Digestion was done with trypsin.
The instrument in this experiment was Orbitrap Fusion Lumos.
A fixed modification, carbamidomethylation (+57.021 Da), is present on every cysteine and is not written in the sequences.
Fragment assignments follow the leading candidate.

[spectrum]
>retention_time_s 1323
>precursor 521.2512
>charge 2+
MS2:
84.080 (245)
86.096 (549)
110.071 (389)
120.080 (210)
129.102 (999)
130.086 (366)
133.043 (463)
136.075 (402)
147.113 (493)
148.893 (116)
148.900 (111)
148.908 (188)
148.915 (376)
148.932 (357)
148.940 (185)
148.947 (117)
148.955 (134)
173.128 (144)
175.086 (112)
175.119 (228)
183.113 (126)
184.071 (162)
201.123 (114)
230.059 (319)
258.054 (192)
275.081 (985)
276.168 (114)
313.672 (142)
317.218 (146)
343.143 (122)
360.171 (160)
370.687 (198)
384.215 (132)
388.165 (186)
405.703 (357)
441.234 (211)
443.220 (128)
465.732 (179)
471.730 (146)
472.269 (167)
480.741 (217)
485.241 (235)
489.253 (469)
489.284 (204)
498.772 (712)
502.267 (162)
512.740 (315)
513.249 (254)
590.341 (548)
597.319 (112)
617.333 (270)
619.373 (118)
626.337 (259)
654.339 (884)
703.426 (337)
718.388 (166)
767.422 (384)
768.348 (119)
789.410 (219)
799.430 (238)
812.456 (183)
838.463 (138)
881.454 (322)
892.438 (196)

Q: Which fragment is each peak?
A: 147.113 y1, 597.319 y4, 654.339 y5, 767.422 y6, 384.215 y6^2, 441.234 y7^2, 275.081 b2, 388.165 b3, 129.102 y1-H2O, 130.086 y1-NH3, 590.341 y5-CH4SO, 703.426 y6-CH4SO, 258.054 b2-NH3, 133.043 a1, 360.171 a3, 489.253 precursor-CH4SO^2, 512.740 precursor-NH3^2, 84.080 immonium K-NH3, 86.096 immonium L/I, 120.080 immonium F

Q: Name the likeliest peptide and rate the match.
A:
* CNIGFM(ox)RK	0.99

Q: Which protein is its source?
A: DUF4840 domain-containing protein (CLI71_02015, A0A2A6EIA7), residues 115 to 122; number of other genes with the same peptide: 9.

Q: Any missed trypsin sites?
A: 1: after R7.